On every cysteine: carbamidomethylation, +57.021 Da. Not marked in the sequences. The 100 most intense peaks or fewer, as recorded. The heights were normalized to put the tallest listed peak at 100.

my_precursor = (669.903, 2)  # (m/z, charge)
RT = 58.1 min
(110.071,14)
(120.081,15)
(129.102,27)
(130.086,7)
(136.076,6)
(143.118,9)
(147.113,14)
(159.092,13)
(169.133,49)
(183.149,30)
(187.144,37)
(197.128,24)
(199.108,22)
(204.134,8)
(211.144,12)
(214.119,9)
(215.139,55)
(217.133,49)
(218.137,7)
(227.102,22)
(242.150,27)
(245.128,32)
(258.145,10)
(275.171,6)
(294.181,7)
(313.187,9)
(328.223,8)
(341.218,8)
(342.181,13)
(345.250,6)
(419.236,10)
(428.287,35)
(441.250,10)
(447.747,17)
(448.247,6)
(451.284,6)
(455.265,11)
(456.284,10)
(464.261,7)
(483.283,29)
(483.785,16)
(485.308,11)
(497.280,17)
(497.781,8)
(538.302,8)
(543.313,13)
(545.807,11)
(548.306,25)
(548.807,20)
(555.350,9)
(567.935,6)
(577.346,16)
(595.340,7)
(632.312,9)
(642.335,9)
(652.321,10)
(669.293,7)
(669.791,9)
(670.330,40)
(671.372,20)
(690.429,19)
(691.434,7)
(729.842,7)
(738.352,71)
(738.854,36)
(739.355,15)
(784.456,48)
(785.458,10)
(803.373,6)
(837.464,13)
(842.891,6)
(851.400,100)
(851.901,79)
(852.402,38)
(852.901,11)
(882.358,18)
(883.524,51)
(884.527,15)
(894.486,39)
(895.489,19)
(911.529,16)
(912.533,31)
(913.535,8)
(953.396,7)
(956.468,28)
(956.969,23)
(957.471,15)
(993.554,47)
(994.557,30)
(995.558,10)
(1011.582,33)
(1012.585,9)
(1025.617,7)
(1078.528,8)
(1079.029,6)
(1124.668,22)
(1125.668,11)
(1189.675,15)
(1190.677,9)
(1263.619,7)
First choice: TLLQVLQDPALK (99%)
PTMs: none; Molecular formula: C61H107N15O18; Monoisotopic mass: 1337.7919 Da; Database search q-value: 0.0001; From protein: Protein THEMIS2 (THEMIS2, Q5TEJ8); Residues whose order the peaks leave open: T1-L2, L6-Q7, P9-L11
Labelled peaks: 129.102 -> y1-H2O; 130.086 -> y1-NH3; 147.113 -> y1; 187.144 -> a2; 197.128 -> b2-H2O; 215.139 -> b2; 328.223 -> b3; 341.218 -> int(LQV); 428.287 -> y4; 456.284 -> b4; 543.313 -> y5; 555.350 -> b5; 784.456 -> y7; 785.458 -> y7 isotope; 883.524 -> y8; 884.527 -> y8 isotope; 894.486 -> b8-NH3; 895.489 -> b8-NH3 isotope; 1011.582 -> y9; 1012.585 -> y9 isotope; 1124.668 -> y10; 1125.668 -> y10 isotope

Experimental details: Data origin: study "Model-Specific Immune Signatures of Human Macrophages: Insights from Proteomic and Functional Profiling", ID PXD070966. Source species: Homo sapiens. The peptides result from digestion with trypsin. Instrument used: Orbitrap Exploris 480. Fragmentation used: HCD.